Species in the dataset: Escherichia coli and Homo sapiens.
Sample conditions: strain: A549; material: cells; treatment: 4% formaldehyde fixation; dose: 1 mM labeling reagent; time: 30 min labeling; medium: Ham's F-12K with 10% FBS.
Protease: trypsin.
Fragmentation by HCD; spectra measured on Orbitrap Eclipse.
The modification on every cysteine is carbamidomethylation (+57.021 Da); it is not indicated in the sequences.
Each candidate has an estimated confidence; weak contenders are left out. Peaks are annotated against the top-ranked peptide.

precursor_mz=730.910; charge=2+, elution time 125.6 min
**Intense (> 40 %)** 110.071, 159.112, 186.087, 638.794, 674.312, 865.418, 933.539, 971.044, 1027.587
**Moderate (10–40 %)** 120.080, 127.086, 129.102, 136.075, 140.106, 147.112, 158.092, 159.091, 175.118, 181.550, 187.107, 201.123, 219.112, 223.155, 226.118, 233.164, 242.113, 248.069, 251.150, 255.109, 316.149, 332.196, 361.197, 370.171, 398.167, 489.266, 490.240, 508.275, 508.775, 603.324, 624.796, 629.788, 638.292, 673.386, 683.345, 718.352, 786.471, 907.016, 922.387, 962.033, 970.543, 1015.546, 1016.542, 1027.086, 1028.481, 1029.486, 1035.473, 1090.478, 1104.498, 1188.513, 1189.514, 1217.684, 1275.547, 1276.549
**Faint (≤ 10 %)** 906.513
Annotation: y(1) (147.112), y(4) (489.266), y(5) (673.386), y(6) (786.471), y(7) (933.539), y(10) (1217.684), y(1)-H2O (129.102), b(3)-H2O (226.118), b(5)-NH3 (398.167), imm(F) (120.080)
Top hit: SGVGNIFIK[+56.0262]NLDK, probability 40%